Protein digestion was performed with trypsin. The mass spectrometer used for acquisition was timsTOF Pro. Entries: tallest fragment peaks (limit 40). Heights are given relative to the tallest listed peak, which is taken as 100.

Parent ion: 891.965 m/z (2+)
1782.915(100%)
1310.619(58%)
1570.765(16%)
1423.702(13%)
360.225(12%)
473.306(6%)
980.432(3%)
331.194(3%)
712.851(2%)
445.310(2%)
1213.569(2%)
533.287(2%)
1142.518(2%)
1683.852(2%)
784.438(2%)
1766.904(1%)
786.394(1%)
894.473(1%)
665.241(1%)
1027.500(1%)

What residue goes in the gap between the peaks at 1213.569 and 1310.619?
The gap amounts to 97.050; the matching residue is proline (P) at residue mass 97.053.

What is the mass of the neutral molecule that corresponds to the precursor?
The calculation (m/z − 1.00728) × 2 returns 1781.915 Da.

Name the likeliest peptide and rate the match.
VIFLPADDEHLTTPSK
Estimated probability: 99%

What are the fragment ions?
y(3)	331.194
b(3)	360.225
b(4)	473.306
y(5)	533.287
y(8)-H2O	894.473
y(9)	1027.500
y(10)	1142.518
y(11)	1213.569
y(12)	1310.619
y(13)	1423.702
y(14)	1570.765
y(15)	1683.852
precursor	1782.915

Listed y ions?
y3, y5, y9, y10, y11, y12, y13, y14 and y15.

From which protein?
MSP domain-containing protein (PDIGIT_LOCUS11296, A0A9W4ULH9), residues 122 to 137.

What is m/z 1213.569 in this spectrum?
The ion at m/z 1213.569 is y(11), corresponding to the last 11 residues (ADDEHLTTPSK), charge 1+.

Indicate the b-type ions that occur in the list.
b3 and b4.